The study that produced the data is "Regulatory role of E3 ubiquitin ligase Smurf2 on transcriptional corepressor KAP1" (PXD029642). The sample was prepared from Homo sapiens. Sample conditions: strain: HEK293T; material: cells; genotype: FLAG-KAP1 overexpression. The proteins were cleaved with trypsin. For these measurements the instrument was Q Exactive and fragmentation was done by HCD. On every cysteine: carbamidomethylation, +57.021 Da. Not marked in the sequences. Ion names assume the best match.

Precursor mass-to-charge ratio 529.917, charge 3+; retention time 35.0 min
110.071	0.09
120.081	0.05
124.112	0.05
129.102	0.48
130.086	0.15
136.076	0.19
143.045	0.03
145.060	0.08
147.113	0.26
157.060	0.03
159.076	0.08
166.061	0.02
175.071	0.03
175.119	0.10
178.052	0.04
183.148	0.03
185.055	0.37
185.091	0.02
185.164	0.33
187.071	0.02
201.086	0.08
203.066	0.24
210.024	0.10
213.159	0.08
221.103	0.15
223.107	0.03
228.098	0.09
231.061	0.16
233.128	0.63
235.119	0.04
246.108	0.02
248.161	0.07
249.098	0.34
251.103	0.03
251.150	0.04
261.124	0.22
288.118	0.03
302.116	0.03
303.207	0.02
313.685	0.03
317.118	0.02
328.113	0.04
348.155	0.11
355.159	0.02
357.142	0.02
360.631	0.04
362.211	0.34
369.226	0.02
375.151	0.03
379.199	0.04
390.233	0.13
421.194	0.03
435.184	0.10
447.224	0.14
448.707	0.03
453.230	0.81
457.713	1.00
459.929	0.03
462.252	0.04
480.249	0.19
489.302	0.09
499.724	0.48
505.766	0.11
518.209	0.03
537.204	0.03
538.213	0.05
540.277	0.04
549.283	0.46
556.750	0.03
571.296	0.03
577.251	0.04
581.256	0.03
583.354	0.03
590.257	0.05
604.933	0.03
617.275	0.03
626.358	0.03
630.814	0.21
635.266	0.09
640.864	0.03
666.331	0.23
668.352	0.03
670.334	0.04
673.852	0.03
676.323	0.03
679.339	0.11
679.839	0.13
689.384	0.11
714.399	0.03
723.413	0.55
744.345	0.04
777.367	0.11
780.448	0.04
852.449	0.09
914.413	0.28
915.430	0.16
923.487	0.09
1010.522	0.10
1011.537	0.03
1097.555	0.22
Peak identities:
* 147.11 = y1
* 390.23 = y4
* 489.30 = y5
* 626.36 = y6
* 313.69 = y6^2
* 723.41 = y7
* 362.21 = y7^2
* 852.45 = y8
* 923.49 = y9
* 462.25 = y9^2
* 1010.52 = y10
* 505.77 = y10^2
* 1097.56 = y11
* 549.28 = y11^2
* 630.81 = y12^2
* 679.34 = y13^2
* 453.23 = y13^3
* 231.06 = b2
* 328.11 = b3
* 129.10 = y1-H2O
* 130.09 = y1-NH3
* 540.28 = y11-H2O^2
* 670.33 = y13-H2O^2
* 203.07 = a2
* 228.10 = internal-SSA-H2O
* 246.11 = internal-SSA
* 288.12 = internal-SAE
* 348.16 = internal-PYS
* 375.15 = internal-SSAE
* 435.18 = internal-PYSS
* 635.27 = internal-PYSSAE
* 110.07 = immonium H
* 136.08 = immonium Y
* 679.84 = y13^2 13C
Suggested sequence: DDPYSSAEPHVSGVK
Posterior probability: 99%
Modified residues: none; Formula: C68H102N18O26; Bonds covered: 11 of 14; Protein match: Transcription intermediary factor 1-beta (TRIM28, Q13263); Order not fixed by the main ion series: S12-V14